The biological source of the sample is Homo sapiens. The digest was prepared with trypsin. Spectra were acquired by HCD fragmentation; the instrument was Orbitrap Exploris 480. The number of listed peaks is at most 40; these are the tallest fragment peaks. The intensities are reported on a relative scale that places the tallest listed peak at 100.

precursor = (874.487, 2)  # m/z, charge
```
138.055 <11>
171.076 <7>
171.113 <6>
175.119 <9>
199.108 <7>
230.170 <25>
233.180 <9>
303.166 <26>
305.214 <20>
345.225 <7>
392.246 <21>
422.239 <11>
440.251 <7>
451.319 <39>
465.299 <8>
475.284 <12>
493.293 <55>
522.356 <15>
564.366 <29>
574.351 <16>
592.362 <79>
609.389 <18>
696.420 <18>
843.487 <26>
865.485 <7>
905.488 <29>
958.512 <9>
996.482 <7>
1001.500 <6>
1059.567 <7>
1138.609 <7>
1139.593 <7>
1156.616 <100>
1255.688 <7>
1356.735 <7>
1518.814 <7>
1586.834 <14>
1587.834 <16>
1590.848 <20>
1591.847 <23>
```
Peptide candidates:
  [+304.2071]-STVPTDFSSAK[+304.2071] [0.99]
Mods: a TMTpro tag on the N-terminus and a TMTpro tag on K11
Elemental formula: C65[13C]14H128N14[15N]4O25
Matched intensity: 73%
Measured neutral mass: 1746.959 Da
Residues whose order the peaks leave open: none
Fragment assignments:
- y8, 1156.616
- b3, 592.362
- b2, 493.293
- y1, 451.319
- a3, 564.366
- b6, 905.488
- y5, 843.487
- b1, 392.246
- cleaved tag, 305.214
- y3, 609.389
- y4, 696.420
- b3-H2O, 574.351
- y2, 522.356
- b2-H2O, 475.284
- y6, 958.512
- a2, 465.299
- y9, 1255.688
- y8-H2O, 1138.609
- prec-H2O++, 865.485
- b8, 1139.593
- y7, 1059.567
- y10, 1356.735
- PT internal, 199.108
- PT-CO internal, 171.113